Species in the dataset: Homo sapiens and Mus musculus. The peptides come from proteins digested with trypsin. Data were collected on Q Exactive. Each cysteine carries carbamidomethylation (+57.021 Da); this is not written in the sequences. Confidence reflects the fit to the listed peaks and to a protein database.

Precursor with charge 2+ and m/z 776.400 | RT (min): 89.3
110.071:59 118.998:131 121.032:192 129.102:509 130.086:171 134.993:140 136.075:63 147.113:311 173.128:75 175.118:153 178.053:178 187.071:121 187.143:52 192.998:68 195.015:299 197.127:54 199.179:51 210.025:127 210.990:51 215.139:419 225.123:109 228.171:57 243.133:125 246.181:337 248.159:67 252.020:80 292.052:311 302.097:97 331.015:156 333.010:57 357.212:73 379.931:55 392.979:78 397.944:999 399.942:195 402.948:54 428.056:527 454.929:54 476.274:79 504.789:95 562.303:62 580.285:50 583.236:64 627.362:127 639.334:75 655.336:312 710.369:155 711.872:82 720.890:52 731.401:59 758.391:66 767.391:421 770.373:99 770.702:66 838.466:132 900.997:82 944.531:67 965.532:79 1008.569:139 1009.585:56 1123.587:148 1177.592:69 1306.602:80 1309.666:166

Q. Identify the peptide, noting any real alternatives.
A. ELGEDGLKAYTEVK (99%)

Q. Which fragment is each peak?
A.
y1-18 129.102
y1-17 130.086
Imm-Y 136.075
y1 147.113
a2 215.139
b2-18 225.123
y2-18 228.171
b2 243.133
y2 246.181
int GED 302.097
y3-18 357.212
y4 476.274
y9^2+ 504.789
y10^2+ 562.303
b11-18^2+ 580.285
b6-18 583.236
y5 639.334
y12^2+ 655.336
y6 710.369
y13^2+ 711.872
p-18^2+ 767.391
y7 838.466
y9 1008.569
y10 1123.587
b11 1177.592
b12 1306.602
y12 1309.666

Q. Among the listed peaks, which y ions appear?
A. y1, y2, y4, y5, y6, y7, y9, y10, y12 and y13.

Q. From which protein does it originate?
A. Aldehyde dehydrogenase X, mitochondrial (ALDH1B1, P30837, Homo sapiens), residues 493 to 506.

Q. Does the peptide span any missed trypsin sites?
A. missed=1; after K8.